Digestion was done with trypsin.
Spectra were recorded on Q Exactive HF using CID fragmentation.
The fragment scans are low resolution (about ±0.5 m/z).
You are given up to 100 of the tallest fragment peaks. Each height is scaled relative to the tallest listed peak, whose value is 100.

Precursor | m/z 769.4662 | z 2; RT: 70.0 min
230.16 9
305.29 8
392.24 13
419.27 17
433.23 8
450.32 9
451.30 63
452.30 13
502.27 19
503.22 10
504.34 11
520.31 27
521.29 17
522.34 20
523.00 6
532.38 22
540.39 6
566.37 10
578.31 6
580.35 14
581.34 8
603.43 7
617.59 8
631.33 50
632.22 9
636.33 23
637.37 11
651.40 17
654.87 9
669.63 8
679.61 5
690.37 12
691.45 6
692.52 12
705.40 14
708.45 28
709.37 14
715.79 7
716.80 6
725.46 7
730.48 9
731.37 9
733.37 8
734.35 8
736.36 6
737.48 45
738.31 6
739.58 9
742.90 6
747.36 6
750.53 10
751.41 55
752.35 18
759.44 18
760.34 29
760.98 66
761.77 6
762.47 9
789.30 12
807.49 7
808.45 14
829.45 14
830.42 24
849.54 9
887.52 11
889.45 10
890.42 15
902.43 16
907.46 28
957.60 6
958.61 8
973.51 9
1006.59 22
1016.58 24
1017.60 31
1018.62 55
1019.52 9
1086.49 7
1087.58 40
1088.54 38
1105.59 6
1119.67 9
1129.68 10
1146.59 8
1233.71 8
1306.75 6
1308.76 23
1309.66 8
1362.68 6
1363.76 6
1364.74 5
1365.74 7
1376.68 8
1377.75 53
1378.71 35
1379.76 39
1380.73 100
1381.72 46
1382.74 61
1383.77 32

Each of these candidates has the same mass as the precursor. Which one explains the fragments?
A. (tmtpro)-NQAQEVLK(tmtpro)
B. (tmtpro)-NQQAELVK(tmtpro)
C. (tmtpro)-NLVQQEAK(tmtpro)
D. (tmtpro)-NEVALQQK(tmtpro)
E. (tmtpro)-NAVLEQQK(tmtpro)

Best fit: C
Matched fragment ions of the b and y series: 4 for A, 4 for B, 13 for C, 4 for D and 4 for E.

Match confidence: 99%
Fragment ions: y(1) (451.30), y(2) (522.34), y(3) (651.40), y(5) (907.46), y(6) (1006.59), y(7) (1119.67), b(1) (419.27), b(2) (532.38), b(3) (631.33), b(4) (759.44), b(5) (887.52), b(6) (1016.58), b(7) (1087.58), y(1)-H2O (433.23), y(5)-H2O (889.45), y(5)-NH3 (890.42), a(3) (603.43), a(2) or y(2)-H2O (504.34), parent-H2O 2+ (760.34), y(1) isotope (452.30), b(3) isotope (632.22)